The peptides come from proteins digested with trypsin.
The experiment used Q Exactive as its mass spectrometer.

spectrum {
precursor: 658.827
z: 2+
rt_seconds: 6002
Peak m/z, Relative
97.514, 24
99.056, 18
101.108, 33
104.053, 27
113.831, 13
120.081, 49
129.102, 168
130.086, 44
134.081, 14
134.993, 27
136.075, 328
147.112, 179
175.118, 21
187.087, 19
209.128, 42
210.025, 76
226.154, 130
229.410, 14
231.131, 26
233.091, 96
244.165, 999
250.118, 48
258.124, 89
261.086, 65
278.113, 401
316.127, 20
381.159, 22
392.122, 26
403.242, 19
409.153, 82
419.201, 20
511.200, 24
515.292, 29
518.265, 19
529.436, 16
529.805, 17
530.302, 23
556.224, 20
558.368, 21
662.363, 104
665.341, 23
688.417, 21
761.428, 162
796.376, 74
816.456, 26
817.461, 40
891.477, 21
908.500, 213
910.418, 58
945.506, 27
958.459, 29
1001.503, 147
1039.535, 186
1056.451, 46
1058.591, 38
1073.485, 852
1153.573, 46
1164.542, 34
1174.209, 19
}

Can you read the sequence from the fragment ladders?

With a charge of 2+, the precursor at m/z 658.827 amounts to 1315.639 Da as a neutral molecule.

y series, C-terminal residue first, counted from water plus a proton (19.018):
y1 147.112: +128.094 = K
y2 244.165: +97.053 = P
y4 515.292: +271.127 = a gap that could be D + R
y5 662.363: +147.071 = F
y6 761.428: +99.065 = V
y7 908.500: +147.072 = F
y8 1039.535: +131.035 = M
y9 1153.573: +114.038 = N
Final y -> MH+: 163.07 = Y

b ladder (N-terminus first), start = proton (1.007):
b2 278.113: +277.106 = a gap that could be N + Y
b3 409.153: +131.040 = M
b4 556.224: +147.071 = F
b 958.459: +402.235 = residues left unassigned
b 1073.485: +115.026 = D
From the end of the b ladder to the whole peptide (MH+, less water): 225.15 = a gap that could be K + P

Across the two ladders, b 958.459 to the complement of y 515.292: 156.10 = R

We match the spectrum to YNMFVFRDPK, calculated mass 1315.638 Da.

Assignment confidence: 0.99
What each peak is: {"y1": 147.112, "y2": 244.165, "y4": 515.292, "y5": 662.363, "y6": 761.428, "y7": 908.500, "y8": 1039.535, "y9": 1153.573, "b2": 278.113, "b3": 409.153, "b4": 556.224, "b7": 958.459, "b8": 1073.485, "y1-H2O": 129.102, "y1-NH3": 130.086, "y2-H2O": 226.154, "y7-NH3": 891.477, "b2-NH3": 261.086, "b3-NH3": 392.122, "b8-NH3": 1056.451, "a2": 250.118, "a3": 381.159, "internal VFR": 403.242, "internal FRD": 419.201, "Imm-K": 101.108, "Imm-M": 104.053, "Imm-F": 120.081, "Imm-Y": 136.075}